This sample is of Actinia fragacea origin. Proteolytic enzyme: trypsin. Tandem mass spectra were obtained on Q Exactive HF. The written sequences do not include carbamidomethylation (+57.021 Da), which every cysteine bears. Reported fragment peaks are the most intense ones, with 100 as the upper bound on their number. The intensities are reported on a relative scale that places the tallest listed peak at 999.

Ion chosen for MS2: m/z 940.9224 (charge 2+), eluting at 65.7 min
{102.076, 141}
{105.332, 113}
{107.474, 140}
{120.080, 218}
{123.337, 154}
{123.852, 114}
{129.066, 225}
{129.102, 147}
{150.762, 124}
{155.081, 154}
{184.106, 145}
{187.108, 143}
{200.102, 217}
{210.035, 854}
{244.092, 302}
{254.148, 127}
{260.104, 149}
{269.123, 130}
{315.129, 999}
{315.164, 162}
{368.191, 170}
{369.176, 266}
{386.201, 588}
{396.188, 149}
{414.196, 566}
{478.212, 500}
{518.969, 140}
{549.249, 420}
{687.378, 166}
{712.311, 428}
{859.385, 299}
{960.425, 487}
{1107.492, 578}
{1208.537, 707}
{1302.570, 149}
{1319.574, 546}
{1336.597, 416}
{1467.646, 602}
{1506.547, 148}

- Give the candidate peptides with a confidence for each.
  AGADVMQTFTFYASEDK (very strong)

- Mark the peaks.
  y4 at 478.212, y5 at 549.249, y6 at 712.311, y7 at 859.385, y8 at 960.425, y9 at 1107.492, y10 at 1208.537, y11 at 1336.597, y12 at 1467.646, b2 at 129.066, b3 at 200.102, b4 at 315.129, b5 at 414.196, y1-H2O at 129.102, y11-NH3 at 1319.574, b5-H2O at 396.188, a5 at 386.201, int GAD at 244.092, int MQ at 260.104, immonium F at 120.080